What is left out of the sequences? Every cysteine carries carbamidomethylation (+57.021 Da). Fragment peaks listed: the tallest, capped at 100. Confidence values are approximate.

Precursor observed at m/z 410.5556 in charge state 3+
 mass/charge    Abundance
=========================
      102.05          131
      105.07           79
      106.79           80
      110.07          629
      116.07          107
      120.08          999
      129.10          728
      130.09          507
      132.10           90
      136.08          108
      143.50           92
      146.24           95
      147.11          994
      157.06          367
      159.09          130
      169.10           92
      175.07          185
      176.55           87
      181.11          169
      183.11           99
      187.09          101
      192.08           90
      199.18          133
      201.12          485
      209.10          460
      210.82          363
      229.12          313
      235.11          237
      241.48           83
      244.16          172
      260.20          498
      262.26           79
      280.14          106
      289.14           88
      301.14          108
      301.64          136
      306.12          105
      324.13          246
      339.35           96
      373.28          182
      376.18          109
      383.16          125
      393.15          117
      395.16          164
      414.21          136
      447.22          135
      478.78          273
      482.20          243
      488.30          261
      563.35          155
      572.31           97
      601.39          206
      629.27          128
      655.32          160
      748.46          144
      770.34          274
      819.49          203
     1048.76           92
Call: SDAHAFLDILK
Match probability: 0.99
Calculated monoisotopic mass: 1228.6452 Da | Mass error: -0.2 ppm | Intensity explained: 66% | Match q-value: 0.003 | Stretches of unproven order: S1-A3
Interpreted peaks:
110.07: imm. H
120.08: imm. F
129.10: y1-H2O
130.09: y1-NH3
147.11: y1
175.07: a2
181.11: int AH-CO
201.12: int LD-CO
209.10: int AH
229.12: int LD
260.20: y2
280.14: int AHA
324.13: int DAH
373.28: y3
376.18: int FLD
393.15: b4-H2O
395.16: int DAHA
447.22: int AFLD
478.78: y8++
482.20: b5
488.30: y4
601.39: y5
629.27: b6
748.46: y6
819.49: y7

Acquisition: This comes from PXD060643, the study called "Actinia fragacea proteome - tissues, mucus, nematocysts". The biological material was derived from Actinia fragacea. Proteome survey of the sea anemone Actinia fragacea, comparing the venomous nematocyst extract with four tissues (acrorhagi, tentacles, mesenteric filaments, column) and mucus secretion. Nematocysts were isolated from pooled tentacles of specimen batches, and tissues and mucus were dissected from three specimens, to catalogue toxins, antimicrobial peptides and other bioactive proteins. Recorded for this sample: extract: SDT buffer protein extract, trypsin digest. Proteins were cut into peptides with trypsin. These are HCD spectra acquired on Q Exactive HF.